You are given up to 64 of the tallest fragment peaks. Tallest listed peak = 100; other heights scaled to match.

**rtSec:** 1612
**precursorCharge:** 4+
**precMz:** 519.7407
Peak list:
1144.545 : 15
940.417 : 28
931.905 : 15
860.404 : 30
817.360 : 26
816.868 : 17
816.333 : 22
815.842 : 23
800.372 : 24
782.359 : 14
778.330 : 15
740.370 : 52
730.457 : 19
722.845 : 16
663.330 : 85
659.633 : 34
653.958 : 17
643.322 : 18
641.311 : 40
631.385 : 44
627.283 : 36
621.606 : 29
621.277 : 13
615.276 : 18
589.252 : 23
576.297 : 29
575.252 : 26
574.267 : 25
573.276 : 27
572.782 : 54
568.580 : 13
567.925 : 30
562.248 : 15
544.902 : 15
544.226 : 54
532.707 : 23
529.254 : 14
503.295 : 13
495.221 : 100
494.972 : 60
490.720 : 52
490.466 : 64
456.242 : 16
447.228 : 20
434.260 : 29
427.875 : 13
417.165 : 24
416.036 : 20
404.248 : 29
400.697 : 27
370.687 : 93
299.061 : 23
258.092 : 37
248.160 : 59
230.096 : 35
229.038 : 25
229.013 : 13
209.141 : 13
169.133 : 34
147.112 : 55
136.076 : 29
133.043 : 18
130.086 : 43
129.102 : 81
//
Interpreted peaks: 147.112 y1, 248.160 y2, 404.248 y4, 576.297 y6, 663.330 y7, 400.697 y8^2+, 1144.545 y12, 572.782 y12^2+, 641.311 y13^2+, 427.875 y13^3+, 722.845 y14^2+, 816.868 y16^2+, 860.404 y17^2+, 940.417 y18^2+, 627.283 y18^3+, 659.633 y19^3+, 494.972 y19^4+, 129.102 y1-H2O, 130.086 y1-NH3, 931.905 y18-NH3^2+, 169.133 a2, 133.043 immonium C(cam), 136.076 immonium Y, 495.221 y19^4+ iso1
Top candidate: VPC[Carbamidomethyl]STSYHSSGLHSGDGVTK, 99%
Mods: carbamidomethylation on C3; Formula: C86H134N26O32S; Error: -2.0 ppm; Intensity explained: 47%; Cleavages seen: 13 of 19; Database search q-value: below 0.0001; Organism: Homo sapiens; Neutral mass: 2074.934 Da; Stretches of unproven order: T5-S6, S9-L12, G15-D16, G17-V18

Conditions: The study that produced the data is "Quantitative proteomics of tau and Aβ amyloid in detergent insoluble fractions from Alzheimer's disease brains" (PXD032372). organism=Homo sapiens. Recorded for this sample: material: frontal cortex; clinical group: Alzheimer's disease. The proteins were cleaved with trypsin. Setup: Orbitrap Eclipse, HCD.